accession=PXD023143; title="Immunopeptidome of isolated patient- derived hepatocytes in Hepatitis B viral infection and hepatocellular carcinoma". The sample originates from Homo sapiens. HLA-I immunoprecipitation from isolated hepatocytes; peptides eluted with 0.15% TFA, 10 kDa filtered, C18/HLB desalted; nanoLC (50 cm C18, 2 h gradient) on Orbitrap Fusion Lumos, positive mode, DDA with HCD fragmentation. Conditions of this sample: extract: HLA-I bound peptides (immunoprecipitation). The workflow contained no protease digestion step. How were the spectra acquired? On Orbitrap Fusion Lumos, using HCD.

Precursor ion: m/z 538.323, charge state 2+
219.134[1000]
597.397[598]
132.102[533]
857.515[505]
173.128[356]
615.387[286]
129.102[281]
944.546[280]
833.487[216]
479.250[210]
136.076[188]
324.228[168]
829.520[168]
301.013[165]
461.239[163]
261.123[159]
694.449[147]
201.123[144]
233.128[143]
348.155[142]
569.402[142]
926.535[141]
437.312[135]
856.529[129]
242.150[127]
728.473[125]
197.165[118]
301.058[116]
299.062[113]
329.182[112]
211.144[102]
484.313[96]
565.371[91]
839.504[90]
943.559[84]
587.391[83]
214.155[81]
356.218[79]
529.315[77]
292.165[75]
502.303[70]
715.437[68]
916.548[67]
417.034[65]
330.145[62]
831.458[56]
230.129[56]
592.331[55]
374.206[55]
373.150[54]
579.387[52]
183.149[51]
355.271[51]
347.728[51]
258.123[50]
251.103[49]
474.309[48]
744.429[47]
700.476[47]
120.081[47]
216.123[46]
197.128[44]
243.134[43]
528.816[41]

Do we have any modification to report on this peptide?
Nope.

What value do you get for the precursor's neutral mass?
1074.631 Da, found by subtracting 1.00728 from the m/z and multiplying the difference by 2.

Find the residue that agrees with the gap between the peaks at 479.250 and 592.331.
Gap of 113.081 observed, consistent with residue mass 113.084 for leucine or isoleucine (L/I).

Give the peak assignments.
132.102: y1; 136.076: immonium Y; 183.149: LP-28 internal; 201.123: y2-18; 211.144: LP internal; 219.134: y2; 233.128: PY-28 internal; 243.134: LE internal; 251.103: YS internal; 261.123: PY internal; 330.145: PYS-18 internal; 347.728: b6^2; 348.155: PYS internal; 355.271: b3; 356.218: ILE internal; 374.206: LPY internal; 461.239: y4-18; 479.250: y4; 484.313: b4; 529.315: precursor-18^2; 569.402: a5; 579.387: b5-18; 592.331: y5; 597.397: b5; 694.449: b6; 829.520: a7; 839.504: b7-18; 857.515: b7; 916.548: a8; 926.535: b8-18; 944.546: b8

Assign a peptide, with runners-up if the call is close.
#1 KILELPYSI, probability 99%